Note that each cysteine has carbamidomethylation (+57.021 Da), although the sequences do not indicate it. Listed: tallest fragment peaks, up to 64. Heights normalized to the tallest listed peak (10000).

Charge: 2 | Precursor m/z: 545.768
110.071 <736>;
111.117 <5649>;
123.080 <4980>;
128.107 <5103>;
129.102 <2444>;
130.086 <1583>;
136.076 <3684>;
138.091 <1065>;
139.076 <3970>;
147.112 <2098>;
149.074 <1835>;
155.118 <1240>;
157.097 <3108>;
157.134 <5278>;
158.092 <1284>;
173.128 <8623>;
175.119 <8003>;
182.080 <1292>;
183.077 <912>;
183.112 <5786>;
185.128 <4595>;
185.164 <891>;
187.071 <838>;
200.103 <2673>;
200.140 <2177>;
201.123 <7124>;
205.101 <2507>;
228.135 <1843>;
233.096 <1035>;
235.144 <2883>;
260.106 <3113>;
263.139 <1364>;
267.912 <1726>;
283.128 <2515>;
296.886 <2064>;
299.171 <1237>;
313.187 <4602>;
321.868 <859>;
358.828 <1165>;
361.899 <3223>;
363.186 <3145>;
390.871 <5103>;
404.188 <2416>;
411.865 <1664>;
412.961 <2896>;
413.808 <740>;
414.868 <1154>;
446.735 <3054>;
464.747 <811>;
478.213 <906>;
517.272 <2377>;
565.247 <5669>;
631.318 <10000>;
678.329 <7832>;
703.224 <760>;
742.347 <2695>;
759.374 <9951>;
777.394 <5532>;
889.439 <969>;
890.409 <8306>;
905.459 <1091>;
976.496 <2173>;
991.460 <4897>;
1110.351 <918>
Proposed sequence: VTMQNLNDR
Reliability: almost certain
Other contenders: nothing close
Elemental formula: C43H75N15O16S
Explained intensity: 35%
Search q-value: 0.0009
Residues the ladder does not order: N7-D8
Peaks accounted for: y1-NH3 at 158.092 | a2 at 173.128 | y1 at 175.119 | b2-H2O at 183.112 | b2 at 201.123 | y3 at 404.188 | y4 at 517.272 | y5 at 631.318 | y6-NH3 at 742.347 | y6 at 759.374 | y7 at 890.409 | y8 at 991.460

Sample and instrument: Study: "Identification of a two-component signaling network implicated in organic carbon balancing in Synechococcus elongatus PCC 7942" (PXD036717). The sample under study is from Synechococcus elongatus PCC 7942 = FACHB-805. The study looks for two-component signaling proteins in Synechococcus elongatus PCC 7942 that may sense sugar or energy status, using a strain engineered to export sucrose (CscB-SPS). Proximity labeling with APEX2 fused to RpaA, CikB, ManS or NblS mapped the protein interactors of each factor against the parent strain without the fusion. The runs here are combined search outputs for each bait-versus-control comparison. APEX2 proximity labeling with biotin phenol and H2O2, streptavidin enrichment, SDS-PAGE, in-gel trypsin digestion; nanoLC C18 with Easy-nLC 1000, Q Exactive, top-15 DDA with HCD. Sample details: strain: PCC 7942; material: cells; genotype: sucrose export strain (CscB-SPS); extract: streptavidin-enriched biotinylated proteins; comparison: ManS-APEX2 bait versus parent strain without fusion. The sample was digested using trypsin. Source instrument: Q Exactive. Note that fragments of known charge are reported as if singly charged.